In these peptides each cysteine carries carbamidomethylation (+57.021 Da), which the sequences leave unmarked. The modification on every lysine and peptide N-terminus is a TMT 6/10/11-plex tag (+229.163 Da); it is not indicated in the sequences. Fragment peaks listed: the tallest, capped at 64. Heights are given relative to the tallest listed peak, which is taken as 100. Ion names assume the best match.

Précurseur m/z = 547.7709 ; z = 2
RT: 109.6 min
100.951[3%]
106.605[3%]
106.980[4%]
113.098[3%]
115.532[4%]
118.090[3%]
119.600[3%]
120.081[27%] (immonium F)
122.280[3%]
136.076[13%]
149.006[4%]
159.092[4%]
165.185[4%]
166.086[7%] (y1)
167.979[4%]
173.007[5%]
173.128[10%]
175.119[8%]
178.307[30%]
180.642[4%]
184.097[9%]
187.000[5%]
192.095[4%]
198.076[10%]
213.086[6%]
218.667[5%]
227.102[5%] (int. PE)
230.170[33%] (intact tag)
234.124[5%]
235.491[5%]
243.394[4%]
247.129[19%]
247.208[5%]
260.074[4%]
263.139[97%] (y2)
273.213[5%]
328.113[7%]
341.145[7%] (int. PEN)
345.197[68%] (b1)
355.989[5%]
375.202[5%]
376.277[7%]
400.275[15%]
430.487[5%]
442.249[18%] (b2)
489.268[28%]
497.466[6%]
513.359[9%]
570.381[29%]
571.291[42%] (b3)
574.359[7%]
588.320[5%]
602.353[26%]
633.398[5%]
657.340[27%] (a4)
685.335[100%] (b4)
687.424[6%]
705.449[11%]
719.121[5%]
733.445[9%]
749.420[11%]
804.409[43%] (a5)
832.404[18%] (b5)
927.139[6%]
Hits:
#1 DPENFPF, confident
Cleavages seen: 6 of 6 | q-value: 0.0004 | Protein: Ras-related protein Rab-7a (Rab7a, P51150) | Residues: 114-120 | Taxon: Mus musculus | Order not shown by the fragments: none

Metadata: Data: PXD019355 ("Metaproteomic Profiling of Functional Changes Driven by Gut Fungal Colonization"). The biological source of the sample is Mus musculus. Jejunal tissue lysed by bead-beating, trypsin digested, TMT 6-plex labelled, C18 nanoLC 120 min gradient, Orbitrap Fusion Lumos with MS2 and MS3 (SPS) acquisition. Conditions of this sample: material: jejunal tissue. The enzyme used for digestion was trypsin. Fragment spectra were generated by HCD and measured on Orbitrap Fusion Lumos.